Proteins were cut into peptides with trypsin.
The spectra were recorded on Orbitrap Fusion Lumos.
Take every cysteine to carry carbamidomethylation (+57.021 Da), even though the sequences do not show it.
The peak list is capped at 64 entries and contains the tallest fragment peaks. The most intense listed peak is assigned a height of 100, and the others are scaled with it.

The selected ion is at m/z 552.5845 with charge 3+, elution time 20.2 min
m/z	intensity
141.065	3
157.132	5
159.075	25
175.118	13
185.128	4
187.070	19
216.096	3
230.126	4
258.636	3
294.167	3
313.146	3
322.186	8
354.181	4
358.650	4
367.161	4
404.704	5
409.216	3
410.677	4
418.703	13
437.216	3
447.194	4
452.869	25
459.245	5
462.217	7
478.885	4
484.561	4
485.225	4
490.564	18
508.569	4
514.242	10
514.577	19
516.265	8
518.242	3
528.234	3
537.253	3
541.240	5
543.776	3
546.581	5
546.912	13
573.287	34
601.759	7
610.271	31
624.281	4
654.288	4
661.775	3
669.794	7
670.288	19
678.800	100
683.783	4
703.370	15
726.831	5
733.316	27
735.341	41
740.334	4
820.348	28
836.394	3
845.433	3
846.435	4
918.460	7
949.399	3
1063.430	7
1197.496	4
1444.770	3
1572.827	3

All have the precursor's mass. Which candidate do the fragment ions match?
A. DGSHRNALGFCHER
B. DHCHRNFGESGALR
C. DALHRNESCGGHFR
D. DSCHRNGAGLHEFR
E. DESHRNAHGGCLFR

C - DALHRNESCGGHFR. Match counts for b and y ions: 1 for A, 1 for B, 22 for C, 2 for D and 2 for E.

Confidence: 99%
Assignments: 157.132 = int. AL-CO; 159.075 = a(2); 175.118 = y(1); 185.128 = int. AL; 187.070 = b(2); 230.126 = y(3)²⁺; 258.636 = y(4)²⁺; 294.167 = int. HR; 322.186 = y(2); 354.181 = b(6)²⁺; 358.650 = y(6)-NH3²⁺; 367.161 = y(6)²⁺; 409.216 = a(4); 410.677 = y(7)²⁺; 418.703 = b(7)²⁺; 437.216 = b(4); 452.869 = y(11)³⁺; 459.245 = y(3); 462.217 = b(8)²⁺; 490.564 = y(12)³⁺; 514.242 = y(13)³⁺; 516.265 = y(4); 537.253 = int. HRNE; 546.581 = prec-H2O³⁺; 546.912 = prec-NH3³⁺; 573.287 = y(5); 601.759 = y(10)-NH3²⁺; 610.271 = y(10)²⁺; 669.794 = y(11)-H2O²⁺; 670.288 = y(11)-NH3²⁺; 678.800 = y(11)²⁺; 726.831 = y(12)-NH3²⁺; 733.316 = y(6); 735.341 = y(12)²⁺; 820.348 = y(7); 836.394 = b(7); 1063.430 = y(9); 1197.496 = b(11)